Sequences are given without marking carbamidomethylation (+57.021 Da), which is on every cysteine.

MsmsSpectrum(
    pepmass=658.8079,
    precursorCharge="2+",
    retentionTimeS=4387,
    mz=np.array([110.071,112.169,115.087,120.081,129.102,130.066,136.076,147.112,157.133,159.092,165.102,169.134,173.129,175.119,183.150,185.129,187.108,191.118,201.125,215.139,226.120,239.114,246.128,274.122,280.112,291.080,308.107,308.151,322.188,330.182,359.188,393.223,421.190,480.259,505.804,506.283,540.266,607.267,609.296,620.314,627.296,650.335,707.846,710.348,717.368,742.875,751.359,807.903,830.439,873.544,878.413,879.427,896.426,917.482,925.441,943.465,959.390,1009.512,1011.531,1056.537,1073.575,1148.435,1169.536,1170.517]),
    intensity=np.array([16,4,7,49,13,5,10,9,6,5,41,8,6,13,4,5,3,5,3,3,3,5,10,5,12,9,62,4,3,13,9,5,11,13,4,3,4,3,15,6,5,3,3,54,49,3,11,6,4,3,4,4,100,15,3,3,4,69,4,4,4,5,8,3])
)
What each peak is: 120.081 [imm(F)], 159.092 [imm(W)], 175.119 [y1], 246.128 [int CI-CO], 274.122 [int CI], 280.112 [a2], 308.107 [b2], 322.188 [y2], 393.223 [y3], 421.190 [b3], 480.259 [y4], 607.267 [b4], 609.296 [y5], 710.348 [y6], 878.413 [y7-H2O], 896.426 [y7], 1009.512 [y8], 1169.536 [y9]
Sequence: FCIWTESAFR
Confidence: firm
Modifications: only the fixed ones
Calculated monoisotopic mass: 1315.6019 Da
Error: -0.5 ppm
Explained intensity: 56%
Backbone bonds with an ion: 9 of 9
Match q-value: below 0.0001
Source protein: Large ribosomal subunit protein uL4 (Rpl4, Q9D8E6)
Protein positions: 249-258
Order taken from the database: none

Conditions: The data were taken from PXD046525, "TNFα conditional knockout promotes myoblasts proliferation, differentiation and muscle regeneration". Species of origin: Mus musculus. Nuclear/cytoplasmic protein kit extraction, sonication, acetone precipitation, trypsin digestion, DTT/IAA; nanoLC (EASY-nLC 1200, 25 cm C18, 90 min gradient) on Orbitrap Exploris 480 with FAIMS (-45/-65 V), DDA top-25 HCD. Sample conditions: material: primary myoblasts; genotype: floxed control (Tnf flox); time: 2 days differentiation; extract: nuclear protein fraction. Proteolysis: trypsin. Run on Orbitrap Exploris 480, fragmented with HCD.